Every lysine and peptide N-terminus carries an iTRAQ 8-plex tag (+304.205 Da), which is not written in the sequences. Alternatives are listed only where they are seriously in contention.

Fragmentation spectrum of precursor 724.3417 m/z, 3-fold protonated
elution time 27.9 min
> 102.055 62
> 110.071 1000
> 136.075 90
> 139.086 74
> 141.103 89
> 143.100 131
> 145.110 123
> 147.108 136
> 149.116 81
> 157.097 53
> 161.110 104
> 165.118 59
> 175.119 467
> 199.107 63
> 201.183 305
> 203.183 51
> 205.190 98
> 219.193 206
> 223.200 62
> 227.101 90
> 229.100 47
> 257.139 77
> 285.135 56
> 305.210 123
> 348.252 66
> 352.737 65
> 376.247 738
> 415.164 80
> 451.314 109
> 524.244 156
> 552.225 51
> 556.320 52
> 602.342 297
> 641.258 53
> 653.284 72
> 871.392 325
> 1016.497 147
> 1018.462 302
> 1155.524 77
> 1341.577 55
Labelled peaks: 175.119 y1 +R; 524.244 y4 +SFD; 653.284 y5 +E; 871.392 y7 +FA; 1018.462 y8 +F; 1155.524 y9 +H; 1341.577 y11 +GE; 376.247 b1 +A; 602.342 b3 +PE; 1016.497 b7; 348.252 a1; 199.107 internal-PE-CO; 227.101 internal-PE; 229.100 internal-PM; 257.139 internal-HF-CO; 285.135 internal-HF; 415.164 internal-EPMG; 552.225 internal-PMGEH; 641.258 internal-PEPMGE; 102.055 imm E; 110.071 imm H; 305.210 intact tag
Suggested sequence: APEPMGEHFFAESFDR
Reliability: confident
Runners-up: n/a
Elemental formula: C91[13C]7H139N24[15N]O29S; Monoisotopic mass: 2170.0096 Da; Precursor error: -2.9 ppm; Intensity explained: 70%; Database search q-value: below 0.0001; Taxon: Acanthochromis polyacanthus; Observed mass: 2170.003 Da

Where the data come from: Organism: Acanthochromis polyacanthus. The study examines how elevated CO2 (short-term, long-term developmental and inter-generational exposure) affects the brain proteome of 5-week-old juvenile spiny damselfish whose parents were either behaviourally sensitive or tolerant to elevated CO2. Pools of three brains per treatment and parental phenotype were labelled with iTRAQ 8-plex, giving two experiments (two family lines) each mixing four CO2 treatments for two parental phenotypes. Sample conditions: material: whole brain; time: juvenile, 5 weeks old; extract: protein, tryptic peptides, SCX fractionated; mixed channels: control and elevated CO2 (short-term, long-term, inter-generational) for sensitive and tolerant parental phenotypes. The protease here was trypsin. The mass spectrometer used for acquisition was Q Exactive HF.